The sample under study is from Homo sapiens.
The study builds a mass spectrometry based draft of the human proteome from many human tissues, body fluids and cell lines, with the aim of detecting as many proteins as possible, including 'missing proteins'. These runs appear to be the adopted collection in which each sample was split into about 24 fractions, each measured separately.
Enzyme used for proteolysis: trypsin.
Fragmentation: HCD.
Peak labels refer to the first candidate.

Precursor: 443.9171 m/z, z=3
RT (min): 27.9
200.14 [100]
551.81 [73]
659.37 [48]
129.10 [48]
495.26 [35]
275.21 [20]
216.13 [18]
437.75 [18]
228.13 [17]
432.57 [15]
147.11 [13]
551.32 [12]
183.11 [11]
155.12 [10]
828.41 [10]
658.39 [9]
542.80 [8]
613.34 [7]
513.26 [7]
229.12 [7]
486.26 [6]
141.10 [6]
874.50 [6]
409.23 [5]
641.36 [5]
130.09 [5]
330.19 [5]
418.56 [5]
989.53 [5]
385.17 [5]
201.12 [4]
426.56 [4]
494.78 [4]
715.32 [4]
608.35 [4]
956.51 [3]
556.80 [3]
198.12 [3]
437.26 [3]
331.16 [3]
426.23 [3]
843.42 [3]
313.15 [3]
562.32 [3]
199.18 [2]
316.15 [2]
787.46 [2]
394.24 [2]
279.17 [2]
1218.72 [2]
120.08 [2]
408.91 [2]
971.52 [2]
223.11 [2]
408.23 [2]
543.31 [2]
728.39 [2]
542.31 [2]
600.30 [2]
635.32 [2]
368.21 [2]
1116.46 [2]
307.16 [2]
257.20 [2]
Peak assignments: 147.11 (y1), 275.21 (y2), 562.32 (y5), 659.37 (y6), 330.19 (y6(2+)), 394.24 (y7(2+)), 874.50 (y8), 437.75 (y8(2+)), 989.53 (y9), 495.26 (y9(2+)), 551.81 (y10(2+)), 608.35 (y11(2+)), 228.13 (b2), 129.10 (y1-H2O), 130.09 (y1-NH3), 257.20 (y2-H2O), 641.36 (y6-H2O), 971.52 (y9-H2O), 486.26 (y9-H2O(2+)), 542.80 (y10-H2O(2+)), 426.23 (b8-H2O(2+)), 200.14 (a2), 198.12 (internal SK-H2O), 201.12 (internal LD-CO), 216.13 (internal SK), 229.12 (internal LD), 313.15 (internal DSK-H2O), 316.15 (internal LDS), 331.16 (internal DSK), 385.17 (internal PTAN[+0.9840]), 513.26 (internal PTAN[+0.9840]K)
Putative IDs:
#1 NILDSKPTAN[+0.9840]KK (prob. 0.99)
Calculated mass: 1328.7300 Da
Mass error: -0.4 ppm
Explained intensity: 77%
Protein's organism: Homo sapiens